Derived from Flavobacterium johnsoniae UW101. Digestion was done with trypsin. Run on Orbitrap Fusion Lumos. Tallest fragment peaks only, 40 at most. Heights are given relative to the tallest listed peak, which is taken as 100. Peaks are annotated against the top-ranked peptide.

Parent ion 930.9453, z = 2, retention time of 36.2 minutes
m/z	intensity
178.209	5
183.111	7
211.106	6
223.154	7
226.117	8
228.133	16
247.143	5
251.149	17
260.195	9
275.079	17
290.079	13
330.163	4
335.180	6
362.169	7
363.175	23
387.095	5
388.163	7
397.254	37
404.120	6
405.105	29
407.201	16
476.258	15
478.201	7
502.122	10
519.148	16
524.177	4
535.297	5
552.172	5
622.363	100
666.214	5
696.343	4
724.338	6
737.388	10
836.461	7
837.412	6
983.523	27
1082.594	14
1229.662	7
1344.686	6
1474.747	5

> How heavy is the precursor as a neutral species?
With 1.00728 as the proton mass, (m/z − 1.00728) × 2 = 1859.876 Da.

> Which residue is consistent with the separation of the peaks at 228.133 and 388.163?
The difference is 160.030, which corresponds to cysteine (C) with carbamidomethylation, residue mass 160.031.

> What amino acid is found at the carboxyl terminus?
Lysine, symbol K.

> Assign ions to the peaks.
y2 +LK 260.195, y3 +H 397.254, y5 +PQ 622.363, y6 +D 737.388, y7 +V 836.461, y8 +F 983.523, y9 +V 1082.594, y10 +F 1229.662, y11 +D 1344.686, b2 +IN 228.133, b3 +C[Carbamidomethyl] 388.163, b2-NH3 211.106, internal-HL-CO 223.154, internal-PQ 226.117, internal-FV 247.143, internal-HL 251.149, internal-NC[Carbamidomethyl] 275.079, internal-C[Carbamidomethyl]E 290.079, internal-DFV 362.169, internal-PQH 363.175, internal-C[Carbamidomethyl]ED-H2O 387.095, internal-NC[Carbamidomethyl]E 404.120, internal-C[Carbamidomethyl]ED 405.105, internal-PQHL 476.258, internal-DPQH 478.201, internal-NC[Carbamidomethyl]ED 519.148, internal-C[Carbamidomethyl]EDF 552.172

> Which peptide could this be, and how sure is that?
INC[Carbamidomethyl]EDFVFVDPQHLK
Probability: 99%

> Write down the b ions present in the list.
b2 and b3.

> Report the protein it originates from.
Uncharacterized protein (Fjoh_1443, A5FJZ0), residues 14 to 28.

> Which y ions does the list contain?
y2, y3, y5, y6, y7, y8, y9, y10 and y11.

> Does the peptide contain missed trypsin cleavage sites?
Missed cleavages: none.